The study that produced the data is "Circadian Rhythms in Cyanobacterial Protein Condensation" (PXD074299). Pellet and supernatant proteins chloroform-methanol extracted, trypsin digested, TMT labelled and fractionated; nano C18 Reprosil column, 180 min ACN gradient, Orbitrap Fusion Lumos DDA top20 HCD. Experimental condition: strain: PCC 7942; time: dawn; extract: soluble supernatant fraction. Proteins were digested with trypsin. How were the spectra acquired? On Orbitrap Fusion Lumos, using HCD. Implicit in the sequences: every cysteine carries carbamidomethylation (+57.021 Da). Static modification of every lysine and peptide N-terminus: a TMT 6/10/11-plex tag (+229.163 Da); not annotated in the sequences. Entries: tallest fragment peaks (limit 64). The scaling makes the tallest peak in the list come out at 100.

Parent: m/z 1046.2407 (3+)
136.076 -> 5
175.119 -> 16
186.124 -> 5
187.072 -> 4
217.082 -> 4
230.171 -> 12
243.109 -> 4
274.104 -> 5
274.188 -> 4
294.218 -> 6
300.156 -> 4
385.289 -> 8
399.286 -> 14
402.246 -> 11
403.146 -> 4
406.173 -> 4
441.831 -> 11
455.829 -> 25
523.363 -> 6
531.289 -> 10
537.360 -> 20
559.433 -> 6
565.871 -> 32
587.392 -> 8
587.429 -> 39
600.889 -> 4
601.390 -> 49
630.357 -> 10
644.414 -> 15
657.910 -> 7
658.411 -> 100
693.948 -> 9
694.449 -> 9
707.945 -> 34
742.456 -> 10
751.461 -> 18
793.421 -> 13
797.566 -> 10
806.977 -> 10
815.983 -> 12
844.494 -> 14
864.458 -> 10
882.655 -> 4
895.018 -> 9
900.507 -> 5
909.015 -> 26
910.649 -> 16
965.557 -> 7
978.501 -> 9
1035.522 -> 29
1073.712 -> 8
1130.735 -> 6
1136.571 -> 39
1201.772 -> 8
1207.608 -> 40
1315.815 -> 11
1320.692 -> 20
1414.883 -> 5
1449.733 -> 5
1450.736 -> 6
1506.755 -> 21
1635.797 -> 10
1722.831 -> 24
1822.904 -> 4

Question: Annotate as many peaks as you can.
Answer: y1 +R (175.119) | y2 +V (274.188) | y3 +Q (402.246) | y4 +E (531.289) | y5 +V (630.357) | y6 +Y (793.421) | y7 +A (864.458) | y8 +N (978.501) | y9 +G (1035.522) | y10 +T (1136.571) | y11 +A (1207.608) | y12 +L (1320.692) | y13 +E (1449.733) | y14 +G (1506.755) | y15 +E (1635.797) | y16 +S (1722.831) | b1 +K (587.429) | b1^2+ (294.218) | b3 +PL (797.566) | b3^2+ (399.286) | b4 +I (910.649) | b4^2+ (455.829) | b5 +Y (1073.712) | b5^2+ (537.360) | b6 +G (1130.735) | b6^2+ (565.871) | b7 +A (1201.772) | b7^2+ (601.390) | b8 +N (1315.815) | b8^2+ (658.411) | b9 +V (1414.883) | b9^2+ (707.945) | b10^2+ +S (751.461) | b11^2+ +E (815.983) | b12^2+ +G (844.494) | b13^2+ +E (909.015) | b14^2+ +L (965.557) | b10-H2O^2+ (742.456) | b11-H2O^2+ (806.977) | b13-NH3^2+ (900.507) | a1 (559.433) | a4 (882.655) | internal-EG (187.072) | internal-SE (217.082) | internal-GAN (243.109) | internal-SEG (274.104) | internal-GEL (300.156) | internal-SEGE (403.146) | internal-YGAN (406.173) | Imm-Y (136.076) | intact tag (230.171) | y13 isotope (1450.736)

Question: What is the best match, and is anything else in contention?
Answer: KPLIYGANVSEGELATGNAYVEQVR
P(correct): 0.99

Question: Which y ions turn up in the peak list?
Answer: y1, y2, y3, y4, y5, y6, y7, y8, y9, y10, y11, y12, y13, y14, y15 and y16.